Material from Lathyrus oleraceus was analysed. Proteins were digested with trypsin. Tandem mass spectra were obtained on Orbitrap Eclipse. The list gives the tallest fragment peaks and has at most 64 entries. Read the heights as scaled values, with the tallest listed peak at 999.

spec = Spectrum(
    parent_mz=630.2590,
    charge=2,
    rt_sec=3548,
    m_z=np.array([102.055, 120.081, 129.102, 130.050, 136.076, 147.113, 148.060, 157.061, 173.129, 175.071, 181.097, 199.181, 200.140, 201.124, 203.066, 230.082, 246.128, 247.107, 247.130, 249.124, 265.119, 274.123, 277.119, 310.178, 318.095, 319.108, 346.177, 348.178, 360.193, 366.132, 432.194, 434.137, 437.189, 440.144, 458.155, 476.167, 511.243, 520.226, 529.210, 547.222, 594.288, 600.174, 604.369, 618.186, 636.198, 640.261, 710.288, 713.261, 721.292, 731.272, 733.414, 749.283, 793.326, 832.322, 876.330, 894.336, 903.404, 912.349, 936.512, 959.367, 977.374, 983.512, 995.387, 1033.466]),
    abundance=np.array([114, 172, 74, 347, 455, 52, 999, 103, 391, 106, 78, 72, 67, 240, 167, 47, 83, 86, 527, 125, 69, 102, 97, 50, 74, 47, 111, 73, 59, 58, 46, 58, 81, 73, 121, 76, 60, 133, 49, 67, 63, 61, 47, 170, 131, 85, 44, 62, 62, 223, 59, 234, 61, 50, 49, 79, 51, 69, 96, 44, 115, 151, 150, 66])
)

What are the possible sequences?
SDDGTC[+57.0215]LYTVE [99%]

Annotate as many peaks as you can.
ion	m/z
y1	148.06
y2	247.13
imm. Y	136.08
internal TV-CO	173.13
y1-H2O	130.05
internal TV	201.12
b7	749.28
b7-H2O	731.27
b6-H2O	618.19
b2	203.07
b9-H2O	995.39
b6	636.20
b5-H2O	458.16
imm. E	102.06
a2	175.07
internal C[+57.0215]L	274.12
internal YT-H2O	247.11
internal C[+57.0215]L-CO	246.13
internal C[+57.0215]LY	437.19
b8-H2O	894.34
b5	476.17
b3	318.10
y3	348.18
b8	912.35
internal YT	265.12
y4	511.24
internal DGTC[+57.0215]	434.14
internal GTC[+57.0215]	319.11
internal GTC[+57.0215]L	432.19

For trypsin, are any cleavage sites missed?
Count: 0.

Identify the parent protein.
Ribulose bisphosphate carboxylase/oxygenase activase, chloroplastic (KIW84_021309, A0A9D4Y8Q1, Pisum sativum), residues 467 to 477.

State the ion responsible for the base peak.
m/z 148.060, ion y1, the last residue (E), charge 1+.